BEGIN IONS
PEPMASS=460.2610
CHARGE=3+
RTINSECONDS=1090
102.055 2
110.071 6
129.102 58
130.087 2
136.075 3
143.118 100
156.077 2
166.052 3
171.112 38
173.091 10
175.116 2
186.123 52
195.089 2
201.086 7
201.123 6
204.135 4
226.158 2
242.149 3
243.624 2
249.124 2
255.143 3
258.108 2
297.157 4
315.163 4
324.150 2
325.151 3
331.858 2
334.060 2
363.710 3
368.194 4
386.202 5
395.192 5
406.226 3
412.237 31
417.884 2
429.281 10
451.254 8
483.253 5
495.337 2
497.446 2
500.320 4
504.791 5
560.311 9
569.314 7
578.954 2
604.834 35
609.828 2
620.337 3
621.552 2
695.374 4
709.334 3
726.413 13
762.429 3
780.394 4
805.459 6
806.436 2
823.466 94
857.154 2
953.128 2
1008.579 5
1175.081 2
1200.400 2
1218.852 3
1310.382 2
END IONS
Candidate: AVAEGKPPEAPKGK (0.99)
Mods: none | Calculated monoisotopic mass: 1377.7616 Da | Precursor mass error: -0.3 ppm | Intensity explained: 84% | Cleavages seen: 8 of 13 | Measured neutral mass: 1377.761 Da | Stretches of unproven order: A1-V2, G5-K6, P8-E9, P11-K12, G13-K14
Fragment annotation:
mz,ion
204.135,y2+
429.281,y4+
500.320,y5+
726.413,y7+
363.710,y7++
823.466,y8+
412.237,y8++
1008.579,y10+
504.791,y10++
569.314,y11++
604.834,y12++
171.112,b2+
242.149,b3+
129.102,y1-H2O+
130.087,y1-NH3+
186.123,y2-H2O+
805.459,y8-H2O+
806.436,y8-NH3+
560.311,y11-H2O++
143.118,a2+
173.091,internal-AE-CO
201.086,internal-AE
258.108,internal-AEG
297.157,internal-EGK-H2O
315.163,internal-EGK
386.202,internal-AEGK
395.192,internal-PPEA
620.337,internal-PPEAPK
102.055,imm E

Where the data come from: The sample was prepared from Homo sapiens. Fragmentation was carried out by HCD.